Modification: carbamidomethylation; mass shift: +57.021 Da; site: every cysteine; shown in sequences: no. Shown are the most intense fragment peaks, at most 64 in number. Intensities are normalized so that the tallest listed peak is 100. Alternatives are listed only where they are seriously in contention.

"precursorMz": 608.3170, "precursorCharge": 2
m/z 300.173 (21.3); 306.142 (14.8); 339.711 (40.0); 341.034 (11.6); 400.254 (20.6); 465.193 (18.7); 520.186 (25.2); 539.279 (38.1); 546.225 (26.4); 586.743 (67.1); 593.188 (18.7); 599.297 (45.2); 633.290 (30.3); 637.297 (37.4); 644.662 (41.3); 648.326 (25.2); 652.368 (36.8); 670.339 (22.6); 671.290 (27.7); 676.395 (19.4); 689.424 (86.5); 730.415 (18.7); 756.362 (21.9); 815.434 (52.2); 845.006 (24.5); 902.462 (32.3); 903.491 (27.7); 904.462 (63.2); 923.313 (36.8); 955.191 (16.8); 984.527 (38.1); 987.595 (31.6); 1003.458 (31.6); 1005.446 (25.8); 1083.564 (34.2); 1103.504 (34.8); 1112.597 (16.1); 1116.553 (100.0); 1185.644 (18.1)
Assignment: VDVSYLFSASK - 99%
Modifications: none | Formula: C56H86N12O18 | Precursor mass error: +0.9 ppm | Intensity explained: 20% | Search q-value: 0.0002
Peak annotations:
m/z 300.173 (21.3) (?); 306.142 (14.8) (?); 339.711 (40.0) (?); 341.034 (11.6) (?); 400.254 (20.6) (?); 465.193 (18.7) (?); 520.186 (25.2) (?); 539.279 (38.1) (y5); 546.225 (26.4) (?); 586.743 (67.1) (?); 593.188 (18.7) (?); 599.297 (45.2) (?); 633.290 (30.3) (?); 637.297 (37.4) (?); 644.662 (41.3) (?); 648.326 (25.2) (?); 652.368 (36.8) (y6); 670.339 (22.6) (?); 671.290 (27.7) (?); 676.395 (19.4) (?); 689.424 (86.5) (?); 730.415 (18.7) (?); 756.362 (21.9) (?); 815.434 (52.2) (y7); 845.006 (24.5) (?); 902.462 (32.3) (y8); 903.491 (27.7) (?); 904.462 (63.2) (?); 923.313 (36.8) (?); 955.191 (16.8) (?); 984.527 (38.1) (?); 987.595 (31.6) (?); 1003.458 (31.6) (?); 1005.446 (25.8) (?); 1083.564 (34.2) (?); 1103.504 (34.8) (?); 1112.597 (16.1) (?); 1116.553 (100.0) (y10); 1185.644 (18.1) (?)

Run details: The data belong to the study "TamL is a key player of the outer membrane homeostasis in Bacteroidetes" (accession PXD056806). Taxonomy: Flavobacterium johnsoniae. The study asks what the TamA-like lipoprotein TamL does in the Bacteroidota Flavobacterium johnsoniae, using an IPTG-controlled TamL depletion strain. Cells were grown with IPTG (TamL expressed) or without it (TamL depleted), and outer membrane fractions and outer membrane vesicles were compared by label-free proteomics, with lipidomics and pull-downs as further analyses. Sample conditions: medium: CYE medium. Digestion of the proteins employed trypsin. Data acquired on timsTOF Pro.